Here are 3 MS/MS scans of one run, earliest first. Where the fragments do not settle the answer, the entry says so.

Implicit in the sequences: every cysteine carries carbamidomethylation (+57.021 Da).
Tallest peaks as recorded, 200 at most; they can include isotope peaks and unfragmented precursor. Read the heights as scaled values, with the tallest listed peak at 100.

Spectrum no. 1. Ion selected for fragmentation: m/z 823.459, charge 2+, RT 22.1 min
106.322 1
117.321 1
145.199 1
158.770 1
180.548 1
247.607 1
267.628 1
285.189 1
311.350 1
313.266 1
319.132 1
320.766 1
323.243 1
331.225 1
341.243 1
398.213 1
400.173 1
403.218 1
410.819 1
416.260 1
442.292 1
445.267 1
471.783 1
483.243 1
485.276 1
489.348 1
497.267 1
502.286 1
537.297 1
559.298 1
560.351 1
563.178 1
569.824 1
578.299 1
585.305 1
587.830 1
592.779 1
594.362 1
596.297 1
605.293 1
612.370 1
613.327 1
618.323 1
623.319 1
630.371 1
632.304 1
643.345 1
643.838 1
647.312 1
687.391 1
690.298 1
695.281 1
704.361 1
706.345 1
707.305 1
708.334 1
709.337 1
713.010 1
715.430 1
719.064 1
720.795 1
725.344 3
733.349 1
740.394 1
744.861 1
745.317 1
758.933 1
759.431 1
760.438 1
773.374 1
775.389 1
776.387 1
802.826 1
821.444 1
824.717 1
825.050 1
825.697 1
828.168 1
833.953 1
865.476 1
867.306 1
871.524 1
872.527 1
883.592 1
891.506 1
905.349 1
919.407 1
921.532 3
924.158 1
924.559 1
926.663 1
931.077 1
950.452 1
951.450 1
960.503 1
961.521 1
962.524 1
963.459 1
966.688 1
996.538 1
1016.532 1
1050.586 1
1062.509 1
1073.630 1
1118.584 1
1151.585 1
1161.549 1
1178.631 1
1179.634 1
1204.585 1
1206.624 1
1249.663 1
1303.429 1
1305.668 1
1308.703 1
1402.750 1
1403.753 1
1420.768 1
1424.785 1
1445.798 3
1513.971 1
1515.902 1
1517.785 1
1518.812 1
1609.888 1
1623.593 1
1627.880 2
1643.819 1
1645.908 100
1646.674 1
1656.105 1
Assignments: 313.266 [a_3], 323.243 [b_3-18], 471.783 [b_10^2], 537.297 [b_11^2], 559.298 [y_11^2], 587.830 [b_12^2], 612.370 [b_6-18], 630.371 [b_6], 643.345 [b_13-18^2], 643.838 [b_13-17^2], 687.391 [b_7], 704.361 [y_6], 775.389 [y_7], 776.387 [y_7 M+1], 871.524 [b_9], 872.527 [b_9 M+1], 924.559 [b_10-18], 1016.532 [y_10], 1305.668 [y_13], 1402.750 [b_14], 1403.753 [b_14 M+1]
Sequence: KVITSTGAIAMTEVPK
Assignment confidence: 60%
Other possibilities: none close

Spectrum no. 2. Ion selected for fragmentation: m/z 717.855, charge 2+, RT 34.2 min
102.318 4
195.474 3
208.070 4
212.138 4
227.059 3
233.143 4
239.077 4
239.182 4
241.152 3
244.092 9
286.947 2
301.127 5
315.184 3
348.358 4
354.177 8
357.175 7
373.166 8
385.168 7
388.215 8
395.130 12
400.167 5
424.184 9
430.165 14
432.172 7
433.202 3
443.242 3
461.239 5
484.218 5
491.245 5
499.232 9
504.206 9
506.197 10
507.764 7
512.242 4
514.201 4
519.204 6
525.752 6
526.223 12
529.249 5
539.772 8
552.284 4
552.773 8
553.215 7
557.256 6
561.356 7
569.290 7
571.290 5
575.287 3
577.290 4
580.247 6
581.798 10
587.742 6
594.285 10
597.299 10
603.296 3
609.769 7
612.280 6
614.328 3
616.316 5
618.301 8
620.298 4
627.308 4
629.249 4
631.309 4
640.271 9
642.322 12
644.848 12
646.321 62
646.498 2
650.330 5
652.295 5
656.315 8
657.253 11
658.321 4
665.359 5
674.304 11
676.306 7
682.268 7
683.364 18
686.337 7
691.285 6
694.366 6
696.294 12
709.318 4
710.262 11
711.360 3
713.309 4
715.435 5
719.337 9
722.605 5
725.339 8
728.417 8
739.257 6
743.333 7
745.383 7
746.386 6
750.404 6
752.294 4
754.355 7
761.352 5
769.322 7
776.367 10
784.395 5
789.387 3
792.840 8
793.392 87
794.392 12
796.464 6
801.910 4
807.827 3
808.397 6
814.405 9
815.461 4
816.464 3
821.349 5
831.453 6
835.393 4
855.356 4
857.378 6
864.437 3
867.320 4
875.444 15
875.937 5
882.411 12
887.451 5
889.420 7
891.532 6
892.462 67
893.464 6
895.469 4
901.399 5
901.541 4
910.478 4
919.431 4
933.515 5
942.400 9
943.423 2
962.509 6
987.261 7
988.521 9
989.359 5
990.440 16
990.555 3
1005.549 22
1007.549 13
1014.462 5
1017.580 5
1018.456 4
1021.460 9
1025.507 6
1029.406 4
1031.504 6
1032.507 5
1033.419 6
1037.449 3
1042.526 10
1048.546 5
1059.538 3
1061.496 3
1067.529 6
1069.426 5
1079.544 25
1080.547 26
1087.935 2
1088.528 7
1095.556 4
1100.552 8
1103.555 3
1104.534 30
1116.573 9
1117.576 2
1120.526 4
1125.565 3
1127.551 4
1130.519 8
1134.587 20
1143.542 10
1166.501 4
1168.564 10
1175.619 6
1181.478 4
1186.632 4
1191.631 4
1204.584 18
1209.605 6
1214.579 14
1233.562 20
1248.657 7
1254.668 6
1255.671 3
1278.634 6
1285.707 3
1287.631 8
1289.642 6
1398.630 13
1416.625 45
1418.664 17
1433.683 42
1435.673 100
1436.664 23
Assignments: 301.127 [b_2], 357.175 [int(NEL)], 430.165 [b_3], 461.239 [y_3], 526.223 [b_4-17], 575.287 [y_4], 614.328 [a_5], 616.316 [y_10-17^2], 642.322 [b_5], 646.321 [y_5], 776.367 [y_6-17], 789.387 [b_6], 793.392 [y_6], 794.392 [y_6 M+1], 875.444 [y_7-17], 892.462 [y_7], 893.464 [y_7 M+1], 988.521 [y_8-17], 1005.549 [y_8], 1116.573 [y_9-18], 1117.576 [y_9-18 M+1], 1134.587 [y_9]
Sequence: WNELVFANQWK
Assignment confidence: 99%
Other possibilities: none close
Elemental formula: C69H95N17O17

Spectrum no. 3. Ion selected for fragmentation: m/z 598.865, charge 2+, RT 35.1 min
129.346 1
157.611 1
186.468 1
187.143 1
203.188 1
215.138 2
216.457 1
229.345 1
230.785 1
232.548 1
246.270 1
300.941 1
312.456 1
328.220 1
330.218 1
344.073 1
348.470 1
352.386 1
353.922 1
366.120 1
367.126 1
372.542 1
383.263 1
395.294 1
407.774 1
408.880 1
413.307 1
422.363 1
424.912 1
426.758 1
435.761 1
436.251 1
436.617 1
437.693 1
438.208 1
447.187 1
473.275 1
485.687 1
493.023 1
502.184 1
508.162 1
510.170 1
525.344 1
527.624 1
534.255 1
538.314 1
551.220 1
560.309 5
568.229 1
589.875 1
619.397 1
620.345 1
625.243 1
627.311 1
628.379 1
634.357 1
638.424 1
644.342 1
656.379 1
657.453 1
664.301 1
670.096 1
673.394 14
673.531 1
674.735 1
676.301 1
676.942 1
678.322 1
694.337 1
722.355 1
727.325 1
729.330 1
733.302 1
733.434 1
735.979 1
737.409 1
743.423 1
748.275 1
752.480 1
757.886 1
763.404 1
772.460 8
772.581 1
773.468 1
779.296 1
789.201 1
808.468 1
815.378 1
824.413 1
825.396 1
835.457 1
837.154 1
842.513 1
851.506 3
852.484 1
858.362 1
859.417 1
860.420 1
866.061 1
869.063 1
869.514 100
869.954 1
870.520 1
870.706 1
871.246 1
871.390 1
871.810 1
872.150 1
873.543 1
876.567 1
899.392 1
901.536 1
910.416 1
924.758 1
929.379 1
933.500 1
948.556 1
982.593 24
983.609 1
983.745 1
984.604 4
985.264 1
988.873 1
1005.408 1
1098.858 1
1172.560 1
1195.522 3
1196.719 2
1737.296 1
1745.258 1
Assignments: 187.143 [a_2], 215.138 [b_2], 328.220 [b_3], 473.275 [y_4], 560.309 [y_5], 673.394 [y_6], 772.460 [y_7], 773.468 [y_7 M+1], 851.506 [y_8-18], 852.484 [y_8-17], 869.514 [y_8], 870.520 [y_8 M+1], 982.593 [y_9], 1196.719 [parent]
Sequence: TILPVLSQIGR
Assignment confidence: 99%
Other possibilities: none close
Elemental formula: C54H97N15O15

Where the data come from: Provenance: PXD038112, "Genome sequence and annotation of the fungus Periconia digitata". Species sampled: Periconia digitata. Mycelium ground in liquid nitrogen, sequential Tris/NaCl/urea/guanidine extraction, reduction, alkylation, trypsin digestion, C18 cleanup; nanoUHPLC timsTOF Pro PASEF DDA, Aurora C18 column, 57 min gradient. Sample details: strain: Y3 (CNCM I-4278); material: mycelium. The proteins underwent trypsin digestion. Instrument: timsTOF Pro.